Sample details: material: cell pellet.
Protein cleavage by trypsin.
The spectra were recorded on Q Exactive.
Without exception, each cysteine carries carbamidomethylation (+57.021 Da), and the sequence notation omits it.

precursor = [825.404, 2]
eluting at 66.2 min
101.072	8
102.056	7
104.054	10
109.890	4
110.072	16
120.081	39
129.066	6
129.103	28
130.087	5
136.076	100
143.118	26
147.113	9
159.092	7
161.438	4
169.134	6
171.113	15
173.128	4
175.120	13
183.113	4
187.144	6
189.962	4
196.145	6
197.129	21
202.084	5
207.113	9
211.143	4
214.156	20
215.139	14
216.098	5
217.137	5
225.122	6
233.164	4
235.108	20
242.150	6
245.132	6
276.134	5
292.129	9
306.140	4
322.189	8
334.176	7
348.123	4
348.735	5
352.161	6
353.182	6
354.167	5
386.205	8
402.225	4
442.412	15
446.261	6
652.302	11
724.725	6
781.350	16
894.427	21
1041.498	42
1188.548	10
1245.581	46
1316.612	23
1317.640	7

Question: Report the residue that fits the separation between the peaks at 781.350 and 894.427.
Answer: Between the peaks lies a gap of 113.077, matching leucine or isoleucine (L/I), for which the residue mass is 113.084.

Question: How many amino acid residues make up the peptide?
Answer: Residue count: 14.

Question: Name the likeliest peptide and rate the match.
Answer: AVYAGFFIESNEFR
Match confidence: 0.99

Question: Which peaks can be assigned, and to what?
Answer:
  101.072 int(AG-CO)
  102.056 Imm-E
  120.081 Imm-F
  129.066 int(AG)
  136.076 Imm-Y
  143.118 a2
  171.113 b2
  175.120 y1
  202.084 int(SN)
  207.113 int(YA-CO)
  235.108 int(YA)
  276.134 int(AGF)
  292.129 int(YAG)
  322.189 y2
  334.176 b3
  652.302 y5
  781.350 y6
  894.427 y7
  1041.498 y8
  1188.548 y9
  1245.581 y10
  1316.612 y11